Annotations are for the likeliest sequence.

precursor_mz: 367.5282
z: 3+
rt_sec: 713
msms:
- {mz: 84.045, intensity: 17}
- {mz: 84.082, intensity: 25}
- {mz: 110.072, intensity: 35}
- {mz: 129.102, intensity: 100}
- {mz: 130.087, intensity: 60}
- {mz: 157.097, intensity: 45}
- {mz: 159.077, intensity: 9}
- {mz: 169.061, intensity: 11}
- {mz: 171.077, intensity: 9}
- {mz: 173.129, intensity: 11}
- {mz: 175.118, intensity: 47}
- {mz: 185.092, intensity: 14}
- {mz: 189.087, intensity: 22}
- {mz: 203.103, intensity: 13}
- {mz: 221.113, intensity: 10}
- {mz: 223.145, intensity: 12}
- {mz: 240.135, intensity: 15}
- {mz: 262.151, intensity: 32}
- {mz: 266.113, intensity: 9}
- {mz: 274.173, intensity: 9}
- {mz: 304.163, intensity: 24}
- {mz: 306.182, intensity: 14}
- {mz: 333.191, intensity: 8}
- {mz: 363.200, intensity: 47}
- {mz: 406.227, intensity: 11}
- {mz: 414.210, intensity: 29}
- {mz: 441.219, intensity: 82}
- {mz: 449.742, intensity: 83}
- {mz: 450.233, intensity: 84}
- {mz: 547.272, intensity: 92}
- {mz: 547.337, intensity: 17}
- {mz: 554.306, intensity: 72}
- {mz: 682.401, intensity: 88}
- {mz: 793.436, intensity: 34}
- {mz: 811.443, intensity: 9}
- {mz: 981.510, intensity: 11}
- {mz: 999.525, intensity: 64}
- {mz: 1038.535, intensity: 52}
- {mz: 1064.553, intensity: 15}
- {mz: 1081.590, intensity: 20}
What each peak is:
175.118	y1 +R
304.163	y2 +E
441.219	y3 +H
221.113	y3++
554.306	y4 +I
682.401	y5 +K
811.443	y6 +E
406.227	y6++
449.742	y7++ +S
999.525	y8 +T
203.103	b2 +TT
547.272	b5 +SEK
333.191	y5-NH3++
793.436	y6-H2O
981.510	y8-H2O
185.092	b2-H2O
171.077	int(TS-H2O)
189.087	int(TS)
84.045	immonium E-H2O
84.082	immonium K-NH3
110.072	immonium H
Likeliest peptide: TTSEKIHER, probability 99%
Calculated monoisotopic mass: 1099.5622 Da
Mass error: +0.5 ppm
Intensity explained: 57%
Backbone bonds with an ion: 8 of 8
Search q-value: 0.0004
Protein: Protein SSX2 (SSX2, Q16385)
Species: Homo sapiens
Precursor neutral mass: 1099.563 Da

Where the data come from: In terms of species, the sample is from Homo sapiens. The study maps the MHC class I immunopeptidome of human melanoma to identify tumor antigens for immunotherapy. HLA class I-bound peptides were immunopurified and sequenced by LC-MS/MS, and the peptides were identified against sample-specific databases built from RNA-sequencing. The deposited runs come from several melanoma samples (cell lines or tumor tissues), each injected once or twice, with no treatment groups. The sample: extract: MHC class I immunoprecipitated peptides. Undigested sample; no protease applied. The mass spectrometer was orbitrap.